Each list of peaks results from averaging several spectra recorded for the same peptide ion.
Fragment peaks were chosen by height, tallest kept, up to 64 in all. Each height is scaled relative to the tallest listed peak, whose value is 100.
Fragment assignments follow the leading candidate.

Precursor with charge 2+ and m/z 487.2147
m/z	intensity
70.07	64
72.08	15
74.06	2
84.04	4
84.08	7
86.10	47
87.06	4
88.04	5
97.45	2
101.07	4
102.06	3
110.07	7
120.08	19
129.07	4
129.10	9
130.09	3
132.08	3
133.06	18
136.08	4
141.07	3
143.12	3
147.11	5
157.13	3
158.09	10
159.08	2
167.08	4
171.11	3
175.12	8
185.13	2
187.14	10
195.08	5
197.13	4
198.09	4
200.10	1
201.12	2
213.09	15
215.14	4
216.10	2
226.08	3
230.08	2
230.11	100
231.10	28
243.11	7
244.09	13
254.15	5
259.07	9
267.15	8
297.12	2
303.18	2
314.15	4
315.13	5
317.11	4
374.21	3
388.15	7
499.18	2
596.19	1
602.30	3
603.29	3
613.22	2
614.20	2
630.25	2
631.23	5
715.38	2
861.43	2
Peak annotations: 133.06 y1 +N, 230.11 y2 +P, 244.09 b2 +N(+0.98)Q, 315.13 b3 +A, 631.23 b6 +SND, 213.09 y2-NH3, 226.08 b2-H2O, 297.12 b3-H2O, 499.18 b5-NH3, 613.22 b6-H2O, 614.20 b6-NH3, 88.04 a1, 216.10 a2, 141.07 int(AS-H2O), 159.08 int(AS), 200.10 int(QA), 230.08 int(ND), 317.11 int(SND), 388.15 int(ASND), 70.07 immonium P, 84.04 immonium Q-NH3, 86.10 immonium L/I, 87.06 immonium N, 101.07 immonium Q
Top candidate: N(+0.98)QASNDLPN
Conf.: 65%
Next best: NQASN(+0.98)DLPN 30%
These differ only in where the modification sits.
Source protein: Acid stress chaperone HdeB (hdeB, P0AET2)

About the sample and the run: The sample is from Escherichia coli. Fragmented using HCD.